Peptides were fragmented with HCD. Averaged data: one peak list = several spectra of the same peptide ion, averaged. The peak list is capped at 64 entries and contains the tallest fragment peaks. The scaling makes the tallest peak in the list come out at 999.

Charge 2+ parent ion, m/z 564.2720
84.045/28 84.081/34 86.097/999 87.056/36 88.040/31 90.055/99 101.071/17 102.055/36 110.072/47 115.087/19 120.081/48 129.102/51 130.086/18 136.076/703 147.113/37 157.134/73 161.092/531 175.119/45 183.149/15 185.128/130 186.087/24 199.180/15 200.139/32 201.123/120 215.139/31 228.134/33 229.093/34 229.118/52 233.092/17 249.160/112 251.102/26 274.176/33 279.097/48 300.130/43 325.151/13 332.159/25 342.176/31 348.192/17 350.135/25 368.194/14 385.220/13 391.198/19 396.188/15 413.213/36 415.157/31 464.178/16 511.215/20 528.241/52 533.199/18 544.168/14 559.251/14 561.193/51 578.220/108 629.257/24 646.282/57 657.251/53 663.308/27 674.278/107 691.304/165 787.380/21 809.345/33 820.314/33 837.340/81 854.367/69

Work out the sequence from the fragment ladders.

The precursor, m/z 564.2720 with charge state 2+, has neutral mass 1126.529 Da.

y ions read from the C-terminal end; the starting point is water plus a proton (19.018):
y1 90.055: +71.037 = A
y2 161.092: +71.037 = A
y3 274.176: +113.084 = L/I
Mass difference, last y ion to MH+: 853.36 = a gap, left open

We read the b series from the N-terminus, starting from a proton (1.007):
b2 279.097: +278.090 = a gap that fits D + Y, or F + M, or M + M(+15.99) (order open)
b3 350.135: +71.038 = A
b4 464.178: +114.043 = N
b5 578.220: +114.042 = N
b6 691.304: +113.084 = L/I
b7 854.367: +163.063 = Y
Remaining mass between the last b ion and MH+ - H2O: 255.16 = a gap that fits R + V (order open)

Together the steps give <gap 278.090>ANNLYLAA, with each open stretch written as its mass. Each L may be isoleucine.

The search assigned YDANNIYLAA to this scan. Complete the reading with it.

YD accounts for the 278.090 gap (calc. 278.090).
Its calculated mass is 1126.529 Da, and the precursor gives 1126.529.

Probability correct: 0.99
Fragment matches: 90.055 -> y1 | 161.092 -> y2 | 274.176 -> y3 | 279.097 -> b2 | 350.135 -> b3 | 464.178 -> b4 | 578.220 -> b5 | 691.304 -> b6 | 854.367 -> b7 | 561.193 -> b5-NH3 | 674.278 -> b6-NH3 | 837.340 -> b7-NH3 | 251.102 -> a2 | 663.308 -> a6 | 157.134 -> int(LA-CO) | 185.128 -> int(LA) | 186.087 -> int(AN) | 200.139 -> int(NI-CO) | 228.134 -> int(NI) | 229.093 -> int(NN) | 300.130 -> int(ANN) | 342.176 -> int(NNI) | 348.192 -> int(YLA) | 391.198 -> int(NIY) | 413.213 -> int(ANNI) | 415.157 -> int(DANN) | 86.097 -> immonium L/I | 87.056 -> immonium N | 88.040 -> immonium D | 136.076 -> immonium Y